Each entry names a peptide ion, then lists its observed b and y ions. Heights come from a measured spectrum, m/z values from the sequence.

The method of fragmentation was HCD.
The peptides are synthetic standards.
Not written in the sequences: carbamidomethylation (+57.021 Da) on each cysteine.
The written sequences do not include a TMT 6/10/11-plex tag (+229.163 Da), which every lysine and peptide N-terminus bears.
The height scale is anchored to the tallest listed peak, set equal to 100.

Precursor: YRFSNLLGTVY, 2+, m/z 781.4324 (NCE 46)
182.081=38 [y1]
281.150=14 [y2]
393.234=30 [b1]
449.243=89 [b5(2+)]
505.785=45 [b6(2+)]
549.335=20 [b2]
562.327=11 [b7(2+)]
590.837=26 [b8(2+)]
783.435=15 [b4]
897.478=100 [b5]
1010.562=32 [b6]
1123.646=8 [b7]
1180.668=14 [b8]

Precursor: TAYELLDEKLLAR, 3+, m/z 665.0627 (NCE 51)
175.119=100 [y1]
246.156=20 [y2]
331.218=61 [b1]
359.240=15 [y3]
402.255=85 [b2]
415.295=3 [y5(2+)]
472.324=13 [y4]
479.816=7 [y6(2+)]
537.329=29 [y7(2+)]
565.318=64 [b3]
694.361=97 [b4]
761.432=3 [b9(2+)]
807.445=24 [b5]
920.529=4 [b6]
958.625=7 [y6]
1035.556=11 [b7]
1073.652=3 [y7]
1164.599=3 [b8]
1186.736=2 [y8]
1299.820=2 [y9]
1428.862=1 [y10]

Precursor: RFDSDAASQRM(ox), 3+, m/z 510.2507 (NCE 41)
166.053=26 [y1]
193.639=11 [b1(2+)]
324.687=100 [b3(2+)]
368.203=9 [b4(2+)]
425.716=92 [b5(2+)]
461.235=90 [b6(2+)]
496.754=28 [b7(2+)]
540.270=27 [b8(2+)]
604.299=21 [b9(2+)]
850.426=21 [b5]
921.463=10 [b6]
992.500=12 [b7]
1079.532=9 [b8]

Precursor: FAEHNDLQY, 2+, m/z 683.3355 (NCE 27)
310.140=6 [y2]
357.692=5 [b4(2+)]
414.714=9 [b5(2+)]
423.224=2 [y3]
448.276=1 [b2]
472.227=100 [b6(2+)]
528.769=47 [b7(2+)]
577.318=9 [b3]
592.799=70 [b8(2+)]
714.377=9 [b4]
789.353=1 [y6]
828.420=4 [b5]
943.447=13 [b6]
1056.531=13 [b7]

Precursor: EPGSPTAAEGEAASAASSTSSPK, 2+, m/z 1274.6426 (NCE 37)
359.213=84 [b1]
376.276=12 [y1]
456.266=5 [b2]
473.328=100 [y2]
513.287=10 [b3]
560.361=22 [y3]
600.319=31 [b4]
647.393=19 [y4]
748.440=11 [y5]
798.419=8 [b6]
835.472=12 [y6]
869.457=11 [b7]
922.504=17 [y7]
940.494=10 [b8]
993.541=12 [y8]
1064.578=8 [y9]
1069.536=10 [b9]
1095.540=9 [y22(2+)]
1126.558=2 [b10]
1151.611=11 [y10]
1222.648=7 [y11]
1255.600=6 [b11]
1293.685=6 [y12]
1326.637=3 [b12]
1397.675=2 [b13]
1479.749=5 [y14]
1484.707=1 [b14]
1608.791=1 [y15]
1679.828=1 [y16]

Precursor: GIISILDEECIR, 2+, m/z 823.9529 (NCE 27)
175.119=36 [y1]
287.192=20 [b1]
288.203=8 [y2]
400.276=54 [b2]
448.234=27 [y3]
513.360=40 [b3]
577.276=30 [y4]
600.392=19 [b4]
706.319=100 [y5]
713.476=21 [b5]
821.346=13 [y6]
826.560=22 [b6]
934.430=16 [y7]
941.587=70 [b7]
1047.514=6 [y8]
1070.630=15 [b8]
1134.546=22 [y9]
1199.672=8 [b9]
1247.630=16 [y10]
1359.703=4 [b10]
1360.714=8 [y11]
1472.787=5 [b11]

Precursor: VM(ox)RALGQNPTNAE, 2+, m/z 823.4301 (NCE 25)
329.239=9 [b1]
333.140=6 [y3]
501.292=2 [b7(2+)]
531.241=40 [y5]
558.313=18 [b8(2+)]
606.840=7 [b9(2+)]
632.375=2 [b3]
645.284=12 [y6]
657.364=25 [b10(2+)]
703.412=4 [b4]
714.385=69 [b11(2+)]
749.904=100 [b12(2+)]
816.496=11 [b5]
830.364=9 [y8]
873.518=4 [b6]
943.448=3 [y9]
1001.576=10 [b7]
1115.619=18 [b8]
1317.622=4 [y12]